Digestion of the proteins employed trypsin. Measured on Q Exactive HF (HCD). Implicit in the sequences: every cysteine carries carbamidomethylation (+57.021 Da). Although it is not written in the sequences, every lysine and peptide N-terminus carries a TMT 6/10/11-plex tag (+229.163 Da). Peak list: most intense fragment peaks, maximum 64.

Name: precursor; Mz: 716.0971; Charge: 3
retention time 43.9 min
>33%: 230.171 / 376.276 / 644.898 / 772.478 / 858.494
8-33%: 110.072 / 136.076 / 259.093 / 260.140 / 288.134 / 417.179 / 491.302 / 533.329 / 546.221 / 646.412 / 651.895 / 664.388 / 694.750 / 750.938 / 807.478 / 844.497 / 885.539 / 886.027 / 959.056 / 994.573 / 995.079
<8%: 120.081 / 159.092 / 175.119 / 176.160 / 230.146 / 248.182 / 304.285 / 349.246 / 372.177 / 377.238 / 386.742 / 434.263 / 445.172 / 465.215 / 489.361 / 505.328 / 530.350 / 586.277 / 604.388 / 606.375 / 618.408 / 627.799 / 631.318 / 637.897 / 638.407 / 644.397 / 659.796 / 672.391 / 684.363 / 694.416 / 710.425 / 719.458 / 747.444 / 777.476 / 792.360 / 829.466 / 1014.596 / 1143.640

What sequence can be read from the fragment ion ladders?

Converting the precursor at m/z 716.0971 (3+) to neutral mass gives 2145.269 Da.

Series: y; read from: C-terminus; start: water plus a proton (19.018):
y1 376.276: +357.258 = K(+229.16)
y2 489.361: +113.085 = L/I
y3 618.408: +129.047 = E
y4 747.444: +129.036 = E
y5 844.497: +97.053 = P
How far from the last y ion to MH+? 1301.78 = residues left unassigned

b ions: N-terminus first, starting mass one proton (1.007):
b1 377.238: +376.231 = F with the terminal +229.16
b2 434.263: +57.025 = G
b3 533.329: +99.066 = V
b4 646.412: +113.083 = L/I
b6 858.494: +212.082 = a gap (could be D + P, in either order)

Joining the ladders at b 858.494 and y 844.497: 444.29 = a gap (could be K(+229.16) + S, in either order)

What the steps support is FGVL{212.082}{444.29}PEELK; they leave the rest open. Leu and Ile weigh the same, so both are written L.

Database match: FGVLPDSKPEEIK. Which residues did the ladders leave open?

212.082 = PD (calculated 212.080)
444.29 = SK[+229.1629] (calculated 444.290)
Its calculated mass is 2145.265 Da, and the precursor gives 2145.269.

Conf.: 0.99
Peak annotations:
120.081  immonium F
230.171  intact tag
349.246  a1
372.177  internal-EEI
376.276  y1
377.238  b1
434.263  b2
489.361  y2
505.328  a3
533.329  b3
618.408  y3
644.898  y7++
646.412  b4
651.895  b8++
710.425  precursor-NH3+++
747.444  y4
750.938  y9++
807.478  y10++
829.466  b11++
844.497  y5
858.494  b6